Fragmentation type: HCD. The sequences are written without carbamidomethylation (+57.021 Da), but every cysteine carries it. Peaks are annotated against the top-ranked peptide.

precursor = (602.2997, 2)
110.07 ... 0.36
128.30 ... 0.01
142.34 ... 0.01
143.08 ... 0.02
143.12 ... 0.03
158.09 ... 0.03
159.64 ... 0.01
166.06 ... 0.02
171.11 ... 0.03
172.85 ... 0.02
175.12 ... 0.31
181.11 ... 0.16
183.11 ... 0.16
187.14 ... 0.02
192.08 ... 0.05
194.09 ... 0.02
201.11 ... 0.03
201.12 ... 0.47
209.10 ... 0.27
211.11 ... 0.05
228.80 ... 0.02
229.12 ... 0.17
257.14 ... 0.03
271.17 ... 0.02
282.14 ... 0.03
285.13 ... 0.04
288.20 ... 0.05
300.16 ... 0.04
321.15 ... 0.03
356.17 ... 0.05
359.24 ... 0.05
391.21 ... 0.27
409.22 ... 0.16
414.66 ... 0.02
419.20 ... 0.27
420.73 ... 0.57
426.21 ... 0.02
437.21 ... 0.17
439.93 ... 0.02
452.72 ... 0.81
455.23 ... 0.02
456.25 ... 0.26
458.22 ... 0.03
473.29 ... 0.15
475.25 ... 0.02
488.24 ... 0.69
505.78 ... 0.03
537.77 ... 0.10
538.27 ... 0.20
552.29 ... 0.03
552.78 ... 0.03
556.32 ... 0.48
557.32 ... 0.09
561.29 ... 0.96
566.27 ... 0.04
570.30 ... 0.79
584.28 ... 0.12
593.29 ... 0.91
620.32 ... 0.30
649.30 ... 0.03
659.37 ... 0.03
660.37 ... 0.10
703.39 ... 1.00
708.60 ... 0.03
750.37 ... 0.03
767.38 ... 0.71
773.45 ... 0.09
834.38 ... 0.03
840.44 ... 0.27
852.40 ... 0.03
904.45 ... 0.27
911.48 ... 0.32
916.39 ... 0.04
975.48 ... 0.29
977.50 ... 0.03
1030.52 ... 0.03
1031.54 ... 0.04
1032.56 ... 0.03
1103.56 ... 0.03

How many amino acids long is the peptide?
It contains 10 residues.

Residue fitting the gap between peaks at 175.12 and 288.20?
With a residue mass of 113.08, leucine or isoleucine (L/I) matches the gap of 113.08.

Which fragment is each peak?
- y1 +R, 175.12
- y2 +L, 288.20
- y3 +A, 359.24
- y4 +N, 473.29
- y5 +M(ox), 620.32
- y6 +F, 767.38
- y7 +H, 904.45
- y7^2+, 452.72
- y8 +A, 975.48
- y8^2+, 488.24
- y9^2+ +V, 537.77
- b2 +EV, 229.12
- b3 +A, 300.16
- b4 +H, 437.21
- b5 +F, 584.28
- b8 +M(ox)NA, 916.39
- y1-NH3, 158.09
- y2-NH3, 271.17
- y5-CH4SO, 556.32
- y6-CH4SO, 703.39
- y6-NH3, 750.37
- y7-CH4SO, 840.44
- y7-CH4SO^2+, 420.73
- y8-CH4SO, 911.48
- y8-CH4SO^2+, 456.25
- y9-CH4SO^2+, 505.78
- b2-H2O, 211.11
- b3-H2O, 282.14
- b4-H2O, 419.20
- b5-H2O, 566.27
- b7-NH3^2+, 414.66
- a2, 201.12
- a4, 409.22
- precursor-CH4SO^2+, 570.30
- precursor-H2O^2+, 593.29
- int VA-CO, 143.12
- int VA, 171.11
- int AH-CO, 181.11
- int AH, 209.10
- int HF-CO, 257.14
- int HF, 285.13
- int AHF, 356.17
- imm(H), 110.07

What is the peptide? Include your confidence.
EVAHFM(ox)NALR, very high

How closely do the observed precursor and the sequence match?
The computed m/z is 602.3006; the error is therefore -1.5 ppm.

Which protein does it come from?
5'-nucleotidase (NT5E, P21589), residues 100 to 109.